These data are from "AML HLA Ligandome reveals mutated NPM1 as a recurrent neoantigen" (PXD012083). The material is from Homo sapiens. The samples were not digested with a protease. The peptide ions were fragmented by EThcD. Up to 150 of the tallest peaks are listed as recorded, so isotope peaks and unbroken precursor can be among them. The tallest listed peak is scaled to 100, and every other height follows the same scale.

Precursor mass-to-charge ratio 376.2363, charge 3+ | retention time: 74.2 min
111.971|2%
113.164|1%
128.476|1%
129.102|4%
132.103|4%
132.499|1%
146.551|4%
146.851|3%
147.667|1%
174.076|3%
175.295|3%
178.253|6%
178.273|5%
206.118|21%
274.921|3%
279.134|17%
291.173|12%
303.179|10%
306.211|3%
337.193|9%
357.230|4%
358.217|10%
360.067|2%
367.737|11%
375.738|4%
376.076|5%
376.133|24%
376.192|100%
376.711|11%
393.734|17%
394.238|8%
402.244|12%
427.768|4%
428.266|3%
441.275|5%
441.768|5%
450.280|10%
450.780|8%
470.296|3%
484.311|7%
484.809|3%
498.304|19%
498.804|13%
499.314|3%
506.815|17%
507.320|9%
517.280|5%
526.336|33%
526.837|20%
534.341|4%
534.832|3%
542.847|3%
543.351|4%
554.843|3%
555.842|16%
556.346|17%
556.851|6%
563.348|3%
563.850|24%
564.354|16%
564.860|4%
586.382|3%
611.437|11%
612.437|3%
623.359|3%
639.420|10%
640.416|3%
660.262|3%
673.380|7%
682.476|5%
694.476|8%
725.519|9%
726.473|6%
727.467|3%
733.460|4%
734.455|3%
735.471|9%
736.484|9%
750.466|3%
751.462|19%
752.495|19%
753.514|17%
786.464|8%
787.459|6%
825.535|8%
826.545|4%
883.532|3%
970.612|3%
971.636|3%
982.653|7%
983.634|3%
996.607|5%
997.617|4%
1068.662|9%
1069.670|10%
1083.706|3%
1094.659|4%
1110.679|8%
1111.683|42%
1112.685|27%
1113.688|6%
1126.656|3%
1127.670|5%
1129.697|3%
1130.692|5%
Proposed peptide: ERVDRIILL
Est. probability: 0.99
Molecular formula: C50H91N15O14
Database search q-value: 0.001
Observed mass: 1125.687 Da
Residues the ladder does not order: E1-R2
Peak labels:
132.103: y(1)+
303.179: c(2)+
337.193: c(5)++
357.230: a(3)+
393.734: c(6)++
394.238: c(6)++ isotope
402.244: c(3)+
441.768: b(7)++
450.280: c(7)++
450.780: c(7)++ isotope
498.304: b(8)++
498.804: b(8)++ isotope
506.815: c(8)++
507.320: c(8)++ isotope
517.280: c(4)+
563.850: p++
564.354: p++ isotope
564.860: p++ 2nd isotope
611.437: z(5)+
612.437: z(5)+ isotope
673.380: c(5)+
726.473: z(6)+
786.464: c(6)+
825.535: z(7)+
826.545: z(7)+H+
982.653: z(8)+H+